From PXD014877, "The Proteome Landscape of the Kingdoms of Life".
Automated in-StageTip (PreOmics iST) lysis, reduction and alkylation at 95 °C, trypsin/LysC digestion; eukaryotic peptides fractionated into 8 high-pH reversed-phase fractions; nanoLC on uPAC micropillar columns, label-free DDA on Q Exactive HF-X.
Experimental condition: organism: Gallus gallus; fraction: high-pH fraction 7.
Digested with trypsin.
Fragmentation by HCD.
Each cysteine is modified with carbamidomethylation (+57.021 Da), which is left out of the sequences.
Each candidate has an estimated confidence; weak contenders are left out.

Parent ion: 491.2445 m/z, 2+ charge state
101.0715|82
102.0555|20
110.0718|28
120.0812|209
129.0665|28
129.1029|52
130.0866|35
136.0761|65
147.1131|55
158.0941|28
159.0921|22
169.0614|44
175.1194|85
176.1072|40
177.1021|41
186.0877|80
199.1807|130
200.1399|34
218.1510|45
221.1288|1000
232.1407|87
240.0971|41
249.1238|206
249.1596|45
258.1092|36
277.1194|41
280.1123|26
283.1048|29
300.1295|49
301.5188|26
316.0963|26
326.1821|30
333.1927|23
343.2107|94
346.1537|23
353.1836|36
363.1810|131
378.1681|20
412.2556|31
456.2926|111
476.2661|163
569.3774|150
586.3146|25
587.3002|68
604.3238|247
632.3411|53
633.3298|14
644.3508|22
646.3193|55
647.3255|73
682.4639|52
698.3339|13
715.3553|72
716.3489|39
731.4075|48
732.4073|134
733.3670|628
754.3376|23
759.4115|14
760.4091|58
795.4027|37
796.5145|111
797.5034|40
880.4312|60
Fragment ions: {"y1": 175.1194, "y2": 232.1407, "y3": 363.1810, "y4": 476.2661, "y5": 604.3238, "y6": 733.3670, "y7": 880.4312, "b2": 249.1238, "b3": 378.1681, "y1-NH3": 158.0941, "y3-NH3": 346.1537, "y5-NH3": 587.3002, "y6-H2O": 715.3553, "a2": 221.1288, "int. EQ-H2O": 240.0971, "int. EQ": 258.1092, "int. FE": 277.1194, "imm. Q": 101.0715, "imm. E": 102.0555, "imm. F": 120.0812}
Ranking: {"TFEQLMGR": "99%"}
Bonds covered: 7 of 7
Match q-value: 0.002
Observed mass: 980.474 Da
Residues the ladder does not order: none
Apparently also in the isolation window: GQNLLLPAR, charge 2, m/z 491.30; its peaks: b2 186.0877, b3 300.1295, y3 343.2107, y4 456.2926, y5 569.3774, y6 682.4639